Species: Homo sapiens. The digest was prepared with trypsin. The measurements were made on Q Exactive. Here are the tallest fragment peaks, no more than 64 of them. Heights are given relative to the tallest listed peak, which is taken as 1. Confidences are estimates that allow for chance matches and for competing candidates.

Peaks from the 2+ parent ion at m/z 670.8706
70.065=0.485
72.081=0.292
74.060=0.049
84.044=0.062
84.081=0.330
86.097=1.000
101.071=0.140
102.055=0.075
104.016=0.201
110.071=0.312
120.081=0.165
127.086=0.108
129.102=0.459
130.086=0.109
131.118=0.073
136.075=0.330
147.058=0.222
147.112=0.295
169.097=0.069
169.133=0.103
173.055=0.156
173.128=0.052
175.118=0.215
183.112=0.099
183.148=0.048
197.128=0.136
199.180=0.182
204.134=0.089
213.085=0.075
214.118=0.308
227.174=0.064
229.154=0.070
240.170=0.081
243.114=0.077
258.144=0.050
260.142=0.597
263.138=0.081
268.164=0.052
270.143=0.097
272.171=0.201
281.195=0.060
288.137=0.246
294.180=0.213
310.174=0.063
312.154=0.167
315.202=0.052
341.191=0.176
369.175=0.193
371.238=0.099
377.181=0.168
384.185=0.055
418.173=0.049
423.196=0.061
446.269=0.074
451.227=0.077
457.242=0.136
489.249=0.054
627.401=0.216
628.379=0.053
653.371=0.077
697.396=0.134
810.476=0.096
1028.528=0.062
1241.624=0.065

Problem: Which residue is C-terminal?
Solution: The residue is lysine (K).

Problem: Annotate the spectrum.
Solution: y1 at 147.112 | y2 at 204.134 | y3 at 341.191 | y7 at 697.396 | y8 at 810.476 | b2 at 288.137 | y1-H2O at 129.102 | y1-NH3 at 130.086 | y9-H2O++ at 446.269 | a2 at 260.142 | internal GTV at 258.144 | internal C(+71.04)SGV at 418.173 | imm V at 72.081 | imm T at 74.060 | imm K-NH3 at 84.081 | imm L/I at 86.097 | imm H at 110.071

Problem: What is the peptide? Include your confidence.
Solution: LC(+71.04)SGVLGTVVHGK
Estimated probability: 0.99

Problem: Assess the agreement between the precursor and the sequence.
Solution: The calculated m/z comes out at 670.8714, for an error of -1.2 ppm.

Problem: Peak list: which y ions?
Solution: y1, y2, y3, y7 and y8.